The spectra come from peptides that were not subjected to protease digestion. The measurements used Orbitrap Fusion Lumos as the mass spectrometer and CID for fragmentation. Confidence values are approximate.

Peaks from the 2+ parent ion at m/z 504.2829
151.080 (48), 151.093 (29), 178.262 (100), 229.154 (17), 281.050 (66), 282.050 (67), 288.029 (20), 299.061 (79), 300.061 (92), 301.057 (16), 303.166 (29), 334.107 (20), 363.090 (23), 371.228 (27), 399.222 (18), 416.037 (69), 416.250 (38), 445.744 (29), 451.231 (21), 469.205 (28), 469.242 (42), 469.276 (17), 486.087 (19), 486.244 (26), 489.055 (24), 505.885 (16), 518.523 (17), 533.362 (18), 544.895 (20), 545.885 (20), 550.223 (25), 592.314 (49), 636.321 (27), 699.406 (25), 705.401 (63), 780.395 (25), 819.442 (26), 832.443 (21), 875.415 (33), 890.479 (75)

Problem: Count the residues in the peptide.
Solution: Residues: 9.

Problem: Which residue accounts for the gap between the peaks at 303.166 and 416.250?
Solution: That is a gap of 113.084, so it matches leucine or isoleucine (L/I) (residue mass 113.084).

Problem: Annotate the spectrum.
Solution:
* 303.166 = y3
* 416.250 = y4
* 592.314 = b5
* 705.401 = b6
* 819.442 = b7
* 890.479 = b8
* 399.222 = y4-NH3

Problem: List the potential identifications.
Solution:
1) IAFLM[Oxidation]INAV, firm, 99%

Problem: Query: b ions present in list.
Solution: b5, b6, b7 and b8.